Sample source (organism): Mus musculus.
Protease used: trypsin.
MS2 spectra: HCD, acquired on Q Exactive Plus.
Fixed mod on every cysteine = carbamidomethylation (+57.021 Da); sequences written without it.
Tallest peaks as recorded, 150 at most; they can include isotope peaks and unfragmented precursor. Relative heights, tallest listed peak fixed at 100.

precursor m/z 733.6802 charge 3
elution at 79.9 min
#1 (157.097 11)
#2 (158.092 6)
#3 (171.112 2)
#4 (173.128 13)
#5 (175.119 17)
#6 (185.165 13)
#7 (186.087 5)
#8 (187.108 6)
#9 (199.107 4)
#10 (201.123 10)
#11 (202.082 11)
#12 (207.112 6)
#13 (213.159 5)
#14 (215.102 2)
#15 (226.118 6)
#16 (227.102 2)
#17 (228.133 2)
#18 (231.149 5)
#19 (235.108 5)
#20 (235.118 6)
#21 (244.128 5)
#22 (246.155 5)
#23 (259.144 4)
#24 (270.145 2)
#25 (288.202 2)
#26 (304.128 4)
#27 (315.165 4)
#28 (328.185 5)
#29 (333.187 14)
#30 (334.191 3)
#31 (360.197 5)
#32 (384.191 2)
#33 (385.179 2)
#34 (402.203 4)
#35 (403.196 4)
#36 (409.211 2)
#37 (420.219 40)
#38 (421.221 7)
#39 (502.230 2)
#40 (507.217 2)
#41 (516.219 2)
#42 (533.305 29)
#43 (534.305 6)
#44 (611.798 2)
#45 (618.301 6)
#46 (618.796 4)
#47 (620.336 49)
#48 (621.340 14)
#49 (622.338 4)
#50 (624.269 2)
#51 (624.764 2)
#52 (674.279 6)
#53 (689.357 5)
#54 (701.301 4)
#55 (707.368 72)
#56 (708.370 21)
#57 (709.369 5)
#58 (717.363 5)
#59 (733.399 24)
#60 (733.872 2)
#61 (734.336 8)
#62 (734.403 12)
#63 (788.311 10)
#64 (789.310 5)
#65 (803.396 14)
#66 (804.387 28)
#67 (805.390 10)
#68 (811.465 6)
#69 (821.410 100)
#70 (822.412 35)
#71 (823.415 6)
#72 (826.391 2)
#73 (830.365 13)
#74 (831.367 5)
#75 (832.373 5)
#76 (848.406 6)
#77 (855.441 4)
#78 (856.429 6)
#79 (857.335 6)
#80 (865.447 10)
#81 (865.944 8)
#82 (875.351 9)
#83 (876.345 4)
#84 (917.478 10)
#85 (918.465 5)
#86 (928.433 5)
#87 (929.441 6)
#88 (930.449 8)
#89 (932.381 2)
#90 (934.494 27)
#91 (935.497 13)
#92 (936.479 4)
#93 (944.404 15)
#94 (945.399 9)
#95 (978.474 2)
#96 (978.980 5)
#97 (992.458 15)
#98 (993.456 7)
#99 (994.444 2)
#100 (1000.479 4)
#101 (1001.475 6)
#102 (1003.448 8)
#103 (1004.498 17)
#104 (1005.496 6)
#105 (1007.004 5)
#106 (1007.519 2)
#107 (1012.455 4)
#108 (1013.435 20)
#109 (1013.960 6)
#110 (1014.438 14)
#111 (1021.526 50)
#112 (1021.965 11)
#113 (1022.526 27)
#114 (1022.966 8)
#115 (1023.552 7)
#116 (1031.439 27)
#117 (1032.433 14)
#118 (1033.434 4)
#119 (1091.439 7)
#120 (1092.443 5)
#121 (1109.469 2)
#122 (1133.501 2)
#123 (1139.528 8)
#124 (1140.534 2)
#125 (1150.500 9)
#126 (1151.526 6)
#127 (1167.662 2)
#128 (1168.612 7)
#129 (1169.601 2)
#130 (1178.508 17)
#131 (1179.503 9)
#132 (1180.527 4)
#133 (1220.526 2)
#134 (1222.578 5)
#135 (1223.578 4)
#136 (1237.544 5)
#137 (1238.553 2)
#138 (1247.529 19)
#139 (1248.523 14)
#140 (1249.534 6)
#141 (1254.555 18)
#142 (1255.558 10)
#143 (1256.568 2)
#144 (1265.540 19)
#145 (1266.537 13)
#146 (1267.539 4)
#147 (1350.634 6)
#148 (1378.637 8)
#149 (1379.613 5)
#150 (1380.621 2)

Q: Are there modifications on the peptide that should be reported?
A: Nope.

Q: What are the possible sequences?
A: GVSGDREENSFSLNSSISSAR
Match confidence: very high, 99%

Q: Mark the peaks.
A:
y8 821.410
y7 707.368
y10 1021.526
y6 620.336
y4 420.219
y8+i 822.412
y5 533.305
y8-NH3 804.387
b10 1031.439
y9 934.494
y10+i 1022.526
y7+i 708.370
b10-H2O 1013.435
b12 1265.540
b12-H2O 1247.529
y10-NH3 1004.498
b11 1178.508
y1 175.119
b9 944.404
b12-H2O+i 1248.523
b10-H2O+i 1014.438
b10+i 1032.433
y6+i 621.340
y3 333.187
y8-H2O 803.396
b8 830.365
internal-SL-CO 173.128
b12+i 1266.537
y9+i 935.497
b2 157.097
y19^2 1021.965
internal-NS 202.082
internal-SL 201.123
y8-NH3+i 805.390
b11+i 1179.503
b9+i 945.399
a10 1003.448
y4+i 421.221
internal-SF-CO 207.112
y10-NH3+i 1005.496
internal-VS 187.108
b12-H2O+2i 1249.534
y8+2i 823.415
y5+i 534.305
b3-H2O 226.118
y1-NH3 158.092
y7-H2O 689.357
y2 246.155
internal-SF 235.108
b3 244.128
b8+i 831.367
y7+2i 709.369
a12 1237.544
internal-SLN 315.165
b12+2i 1267.539
y4-NH3 403.196
b10+2i 1033.434
y6+2i 622.338
y3+i 334.191
b10-H2O^2 507.217
internal-LN 228.133
b12-NH3^2 624.764
a12+i 1238.553
b12-H2O^2 624.269
b10^2 516.219

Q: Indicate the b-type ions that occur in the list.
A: b2, b3, b8, b9, b10, b11 and b12.

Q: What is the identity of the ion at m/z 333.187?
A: m/z 333.187 is y3: the last 3 residues (SAR), charge 1+.

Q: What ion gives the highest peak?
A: The annotation at m/z 821.410 is y8, which stands for the last 8 residues (NSSISSAR), charge 1+.